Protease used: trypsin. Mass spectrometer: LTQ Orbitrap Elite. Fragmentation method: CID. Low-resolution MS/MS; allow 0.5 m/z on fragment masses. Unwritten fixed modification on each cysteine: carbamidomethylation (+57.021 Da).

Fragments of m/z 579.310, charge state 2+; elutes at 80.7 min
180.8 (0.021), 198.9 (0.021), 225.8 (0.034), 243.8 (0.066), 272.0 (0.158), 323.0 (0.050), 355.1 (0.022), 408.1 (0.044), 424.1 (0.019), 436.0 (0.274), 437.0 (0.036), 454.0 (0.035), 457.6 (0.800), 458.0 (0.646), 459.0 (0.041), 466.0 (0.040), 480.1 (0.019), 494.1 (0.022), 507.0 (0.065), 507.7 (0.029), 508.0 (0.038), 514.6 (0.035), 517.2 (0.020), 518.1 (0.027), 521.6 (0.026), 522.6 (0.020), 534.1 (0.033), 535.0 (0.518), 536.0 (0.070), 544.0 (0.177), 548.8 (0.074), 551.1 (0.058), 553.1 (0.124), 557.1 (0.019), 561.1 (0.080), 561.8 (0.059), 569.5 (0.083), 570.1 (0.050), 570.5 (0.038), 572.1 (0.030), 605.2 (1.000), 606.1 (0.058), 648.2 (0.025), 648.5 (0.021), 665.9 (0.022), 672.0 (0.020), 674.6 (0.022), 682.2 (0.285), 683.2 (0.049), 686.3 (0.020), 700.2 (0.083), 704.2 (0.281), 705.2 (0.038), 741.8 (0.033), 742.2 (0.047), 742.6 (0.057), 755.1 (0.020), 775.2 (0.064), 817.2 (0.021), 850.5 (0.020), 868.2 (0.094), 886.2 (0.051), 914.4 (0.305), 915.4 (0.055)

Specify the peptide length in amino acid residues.
Residue count: 9.

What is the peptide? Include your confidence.
1) ENPLVFWPR (99%)

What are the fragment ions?
y2 at 272.0, y3 at 458.0, y4 at 605.2, y5 at 704.2, y6 at 817.2, y7 at 914.4, y7++ at 457.6, y8++ at 514.6, b4 at 454.0, b5 at 553.1, b6 at 700.2, b7 at 886.2, b2-H2O at 225.8, b3-H2O at 323.0, b4-H2O at 436.0, b5-H2O at 535.0, b6-H2O at 682.2, b7-H2O at 868.2, y3 M+1 at 459.0, b5-H2O M+1 at 536.0, y4 M+1 at 606.1, y5 M+1 at 705.2, y7 M+1 at 915.4

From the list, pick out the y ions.
y2, y3, y4, y5, y6, y7 and y8.